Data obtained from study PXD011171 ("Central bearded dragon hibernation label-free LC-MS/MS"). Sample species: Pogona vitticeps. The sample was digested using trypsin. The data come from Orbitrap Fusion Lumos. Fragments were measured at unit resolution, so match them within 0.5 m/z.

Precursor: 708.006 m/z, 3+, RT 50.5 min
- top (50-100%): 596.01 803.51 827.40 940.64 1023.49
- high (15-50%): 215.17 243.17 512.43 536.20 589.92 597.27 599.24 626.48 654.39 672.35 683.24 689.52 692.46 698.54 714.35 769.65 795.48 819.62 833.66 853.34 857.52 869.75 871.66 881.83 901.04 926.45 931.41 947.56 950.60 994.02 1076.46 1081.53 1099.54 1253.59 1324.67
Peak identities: 599.24 y4 | 714.35 y5 +D | 827.40 y6 +I | 926.45 y7 +V | 1023.49 y8 +P | 512.43 y8²⁺ | 1253.59 y10 +TE | 1324.67 y11 +A | 940.64 y15²⁺ | 243.17 b2 +LE | 1099.54 b9 | 931.41 y15-H2O²⁺ | 1081.53 b9-H2O | 589.92 b10-H2O²⁺ | 215.17 a2
Possible peptides:
1) LETYYKATEPVIDC[+57.0215]YEK, confident, 99%
Modified residues: carbamidomethylation on C14; Molecular formula: C96H144N20O32S; Theoretical neutral mass: 2120.9976 Da; Intensity explained: 46%; Bonds covered: 8 of 16; Protein: Adenylate kinase isoenzyme 1 (AK1, A0A6J0TPN0); Position in protein: 151-167; Neutral mass: 2120.996 Da